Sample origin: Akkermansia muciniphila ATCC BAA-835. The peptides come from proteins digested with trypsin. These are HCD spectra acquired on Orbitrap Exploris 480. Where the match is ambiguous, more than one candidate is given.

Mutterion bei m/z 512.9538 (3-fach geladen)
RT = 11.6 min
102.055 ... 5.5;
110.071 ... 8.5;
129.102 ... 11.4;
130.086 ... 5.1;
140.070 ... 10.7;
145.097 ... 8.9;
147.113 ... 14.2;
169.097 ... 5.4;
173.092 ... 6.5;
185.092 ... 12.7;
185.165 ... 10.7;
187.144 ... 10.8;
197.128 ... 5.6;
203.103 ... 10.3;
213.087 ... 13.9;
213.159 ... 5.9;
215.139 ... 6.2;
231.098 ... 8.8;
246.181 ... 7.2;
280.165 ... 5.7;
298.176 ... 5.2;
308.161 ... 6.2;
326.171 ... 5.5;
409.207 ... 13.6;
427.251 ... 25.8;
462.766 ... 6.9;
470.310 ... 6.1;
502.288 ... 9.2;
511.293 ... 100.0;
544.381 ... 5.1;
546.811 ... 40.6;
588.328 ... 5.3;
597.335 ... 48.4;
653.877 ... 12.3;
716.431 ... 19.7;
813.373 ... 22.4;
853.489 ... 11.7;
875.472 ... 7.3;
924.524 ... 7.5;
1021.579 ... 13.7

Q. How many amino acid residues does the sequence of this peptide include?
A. Residues: 15.

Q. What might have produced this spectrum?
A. ETITAPAHGDGKLVK 0.99

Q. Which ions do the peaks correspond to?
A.
y10++ 511.293
y12++ 597.335
y11++ 546.811
y8++ 427.251
y7+ 716.431
y1+ 147.113
b2-H2O+ 213.087
y10+ 1021.579
y13++ 653.877
y8+ 853.489
y1-H2O+ 129.102
int(TI-CO) 187.144
int(LV-CO) 185.165
a2+ 203.103
y10-H2O++ 502.288
int(TA-CO) 145.097
b2+ 231.098
H immonium 110.071
y9+ 924.524
y2+ 246.181
y9++ 462.766
int(TA) 173.092
int(TI) 215.139
int(LV) 213.159
int(TI-H2O) 197.128
a1+ 102.055
b3-H2O+ 326.171
int(AP) 169.097
y12-H2O++ 588.328
y5+ 544.381
y1-NH3+ 130.086